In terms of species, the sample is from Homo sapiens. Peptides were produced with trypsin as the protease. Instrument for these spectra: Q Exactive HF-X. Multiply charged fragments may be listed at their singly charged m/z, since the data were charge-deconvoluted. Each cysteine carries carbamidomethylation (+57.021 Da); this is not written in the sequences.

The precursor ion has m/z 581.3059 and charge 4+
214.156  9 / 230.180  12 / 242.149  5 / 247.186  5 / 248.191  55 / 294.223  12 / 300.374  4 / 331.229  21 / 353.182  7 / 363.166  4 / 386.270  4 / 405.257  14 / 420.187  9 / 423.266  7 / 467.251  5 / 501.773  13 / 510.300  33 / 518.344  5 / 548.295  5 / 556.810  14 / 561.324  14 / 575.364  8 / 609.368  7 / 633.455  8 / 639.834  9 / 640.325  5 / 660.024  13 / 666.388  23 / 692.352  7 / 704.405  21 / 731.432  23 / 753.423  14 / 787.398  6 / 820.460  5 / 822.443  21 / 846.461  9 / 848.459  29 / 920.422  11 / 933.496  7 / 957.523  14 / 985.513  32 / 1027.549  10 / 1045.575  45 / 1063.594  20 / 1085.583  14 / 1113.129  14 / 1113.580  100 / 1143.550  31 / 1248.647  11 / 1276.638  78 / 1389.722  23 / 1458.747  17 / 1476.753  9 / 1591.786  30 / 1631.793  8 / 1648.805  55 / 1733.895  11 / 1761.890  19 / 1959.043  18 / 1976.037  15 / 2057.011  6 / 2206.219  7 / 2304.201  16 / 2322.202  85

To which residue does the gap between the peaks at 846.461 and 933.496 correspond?
Gap 87.035: serine (S), residue mass 87.032.

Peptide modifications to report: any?
Yep: a heavy SILAC label on R1, a SILAC label on K17, phosphorylation on T18 and a SILAC label on K20.

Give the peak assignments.
248.19 (y2) | 561.32 (y4) | 731.43 (y6) | 846.46 (y7) | 933.50 (y8) | 467.25 (y8²⁺) | 405.26 (b3) | 518.34 (b4) | 575.36 (b5) | 704.41 (b6) | 848.46 (b8) | 985.51 (b9) | 1113.58 (b10) | 1276.64 (b11) | 1389.72 (b12) | 1476.75 (b13) | 1591.79 (b14) | 1648.81 (b15) | 1761.89 (b16) | 692.35 (b18³⁺) | 230.18 (y2-H2O) | 331.23 (y3-H3PO4) | 633.46 (y6-H3PO4) | 548.30 (b10-H2O²⁺) | 1458.75 (b13-H2O) | 787.40 (b14-H2O²⁺) | 1631.79 (b15-NH3) | 2057.01 (b18-H2O) | 820.46 (a8) | 957.52 (a9) | 1085.58 (a10) | 1248.65 (a11) | 1733.90 (a16) | 556.81 (precursor-H3PO4⁴⁺) | 2322.20 (precursor)

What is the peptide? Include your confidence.
R[Label:13C(6)]LELGESGHQYLSDGLK[Label:2H(4)]T[Phospho]PK[Label:2H(4)] 99%